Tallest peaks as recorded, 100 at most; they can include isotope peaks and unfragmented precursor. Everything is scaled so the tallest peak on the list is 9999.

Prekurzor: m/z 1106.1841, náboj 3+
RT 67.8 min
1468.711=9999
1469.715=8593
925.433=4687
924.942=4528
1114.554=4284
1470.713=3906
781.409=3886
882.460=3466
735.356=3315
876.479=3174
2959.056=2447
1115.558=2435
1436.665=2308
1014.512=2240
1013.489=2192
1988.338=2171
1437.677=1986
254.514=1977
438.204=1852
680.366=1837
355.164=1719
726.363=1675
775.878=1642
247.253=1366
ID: SFRPFAAVDEDSNINNAPEQTMTTTTTTTR
Posterior probability: 0.90
Alternative assignments: none close
Modifications: none | Theoretical neutral mass: 3315.5314 Da | Precursor mass error: -0.3 ppm | Share of listed intensity explained: 70% | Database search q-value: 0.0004 | Neutral mass: 3315.530 Da
Peak annotations: y6 at 680.37 | y7 at 781.41 | y8 at 882.46 | y9 at 1013.49 | y10 at 1114.55 | y13 at 1468.71 | b8 at 876.48 | b13 at 1436.67 | b17++ at 924.94 | int. PEQ at 355.16 | y10 isotope at 1115.56 | b13 isotope at 1437.68 | y13 isotope at 1469.72 | y13 2nd isotope at 1470.71

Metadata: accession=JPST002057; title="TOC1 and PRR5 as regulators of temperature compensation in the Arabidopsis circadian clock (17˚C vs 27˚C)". Organism(s): Arabidopsis thaliana. The study asks how the Arabidopsis circadian clock keeps a near-24 h period across ambient temperatures, focusing on the clock repressors TOC1 and PRR5 and their temperature-dependent ubiquitination and degradation by the E3 ligase LKP2. Enzyme: trypsin. Spectra from Orbitrap Exploris 480, fragmentation method HCD.